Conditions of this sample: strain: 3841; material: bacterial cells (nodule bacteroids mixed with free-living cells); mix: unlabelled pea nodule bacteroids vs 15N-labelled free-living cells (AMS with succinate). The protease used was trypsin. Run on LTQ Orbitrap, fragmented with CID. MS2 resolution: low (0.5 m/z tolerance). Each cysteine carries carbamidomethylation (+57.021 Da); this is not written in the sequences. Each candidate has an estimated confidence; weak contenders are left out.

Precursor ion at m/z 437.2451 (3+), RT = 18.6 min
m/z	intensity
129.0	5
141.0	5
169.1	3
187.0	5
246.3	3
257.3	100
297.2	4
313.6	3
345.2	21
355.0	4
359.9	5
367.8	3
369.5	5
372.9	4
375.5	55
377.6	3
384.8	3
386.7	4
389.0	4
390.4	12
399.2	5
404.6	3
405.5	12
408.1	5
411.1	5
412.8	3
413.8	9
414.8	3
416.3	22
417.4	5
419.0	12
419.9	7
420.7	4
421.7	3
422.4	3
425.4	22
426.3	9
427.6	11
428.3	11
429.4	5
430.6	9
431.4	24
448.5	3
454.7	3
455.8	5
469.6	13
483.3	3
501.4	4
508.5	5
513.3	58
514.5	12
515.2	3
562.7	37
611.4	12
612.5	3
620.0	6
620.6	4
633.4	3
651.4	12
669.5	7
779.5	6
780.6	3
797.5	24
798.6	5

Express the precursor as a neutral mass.
M = (m/z − 1.00728) × 3 = 1308.713 Da.

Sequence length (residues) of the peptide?
A total of 13 residues.

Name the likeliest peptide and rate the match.
- ADGEKPAKPAVAR, probability 99%

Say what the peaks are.
b2 = 187.0; y2 = 246.3; y5^2 = 257.3; y3 = 345.2; y11^3 = 375.5; b8-H2O^2 = 390.4; y8^2 = 405.5; y12^3 = 413.8; y4 = 416.3; y4+i = 417.4; prec-H2O^3 = 431.4; y9^2 = 469.6; b5 = 501.4; y5 = 513.3; y5+i = 514.5; y11^2 = 562.7; y12^2 = 620.0; b7-H2O = 651.4; b8 = 797.5; b8+i = 798.6

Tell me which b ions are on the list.
b2, b5 and b8.

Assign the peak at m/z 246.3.
Ion y2 is the peak at m/z 246.3: the last 2 residues (AR), charge 1+.

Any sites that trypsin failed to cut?
No, none.

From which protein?
Pseudouridine synthase (RL0892, Q1MKW5), residues 27 to 39.